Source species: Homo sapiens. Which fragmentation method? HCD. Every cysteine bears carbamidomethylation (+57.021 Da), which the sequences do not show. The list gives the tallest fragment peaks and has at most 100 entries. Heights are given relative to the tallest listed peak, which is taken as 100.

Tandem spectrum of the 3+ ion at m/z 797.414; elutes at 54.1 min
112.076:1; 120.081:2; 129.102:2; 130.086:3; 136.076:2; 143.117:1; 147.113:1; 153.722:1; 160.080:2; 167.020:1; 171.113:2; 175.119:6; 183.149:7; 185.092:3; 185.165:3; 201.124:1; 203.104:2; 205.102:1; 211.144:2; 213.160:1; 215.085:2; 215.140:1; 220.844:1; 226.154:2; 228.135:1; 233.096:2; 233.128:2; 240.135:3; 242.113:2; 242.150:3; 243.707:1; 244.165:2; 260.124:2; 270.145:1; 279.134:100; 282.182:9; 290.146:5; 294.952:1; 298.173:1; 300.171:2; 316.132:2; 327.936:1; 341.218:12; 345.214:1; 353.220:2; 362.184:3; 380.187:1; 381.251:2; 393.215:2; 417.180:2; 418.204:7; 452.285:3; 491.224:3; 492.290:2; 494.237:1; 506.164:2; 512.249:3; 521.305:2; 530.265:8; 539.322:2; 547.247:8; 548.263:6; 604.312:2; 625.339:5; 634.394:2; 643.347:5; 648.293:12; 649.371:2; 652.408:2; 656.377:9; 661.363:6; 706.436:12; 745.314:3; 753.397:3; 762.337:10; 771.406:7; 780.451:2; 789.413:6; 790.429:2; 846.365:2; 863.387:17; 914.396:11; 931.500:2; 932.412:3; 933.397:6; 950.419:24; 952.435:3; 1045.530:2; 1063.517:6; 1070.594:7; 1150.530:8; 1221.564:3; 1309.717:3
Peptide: MTTTLLQPIAVASLSTNTEQDR
Posterior probability: 0.99
Chemical formula: C100H172N28O37S; Explained intensity: 41%
Fragment assignments:
- 175.119: y1
- 205.102: a2
- 215.085: b2-18
- 233.096: b2
- 242.150: AVA internal
- 282.182: PIA internal
- 290.146: y2
- 316.132: b3-18
- 381.251: PIAV internal
- 417.180: b4-18
- 418.204: y3
- 452.285: LLQP internal
- 530.265: b5-18
- 539.322: PIAVAS internal
- 547.247: y4
- 643.347: b6-18
- 648.293: y5
- 661.363: b6
- 745.314: y6-17
- 762.337: y6
- 771.406: b7-18
- 789.413: b7
- 846.365: y7-17
- 863.387: y7
- 932.412: y8-18
- 933.397: y8-17
- 950.419: y8
- 1070.594: b10
- 1150.530: y10
- 1221.564: y11
- 1309.717: b13-18